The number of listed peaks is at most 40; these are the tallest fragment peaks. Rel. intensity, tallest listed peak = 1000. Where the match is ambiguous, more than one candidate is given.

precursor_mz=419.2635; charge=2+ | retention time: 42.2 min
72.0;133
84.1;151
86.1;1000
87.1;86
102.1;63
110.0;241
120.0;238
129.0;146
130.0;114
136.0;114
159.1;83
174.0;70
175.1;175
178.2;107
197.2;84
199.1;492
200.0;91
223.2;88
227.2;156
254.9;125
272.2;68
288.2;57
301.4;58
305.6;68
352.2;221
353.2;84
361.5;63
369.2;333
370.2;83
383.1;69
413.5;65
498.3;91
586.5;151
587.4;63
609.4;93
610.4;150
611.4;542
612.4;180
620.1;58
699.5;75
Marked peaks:
* 175.1 = y1
* 272.2 = y2
* 369.2 = y3
* 498.3 = y4
* 611.4 = y5
* 227.2 = b2
* 352.2 = y3-NH3
* 199.1 = a2
* 370.2 = y3 isotope
* 612.4 = y5 isotope
Assignment: LILEPPR (confidence 0.95)
Calculated monoisotopic mass: 836.5120 Da | Precursor error: +0.5 ppm | Explained intensity: 37% | Bonds covered: 5 of 6 | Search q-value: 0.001 | Taxon: Toxoplasma gondii | Measured neutral mass: 836.512 Da

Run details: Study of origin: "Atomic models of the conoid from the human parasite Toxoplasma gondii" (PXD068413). Species sampled: Toxoplasma gondii. Protein digestion was performed with trypsin. The peptides were measured on Orbitrap Eclipse. Fragment m/z values are accurate only to about 0.5.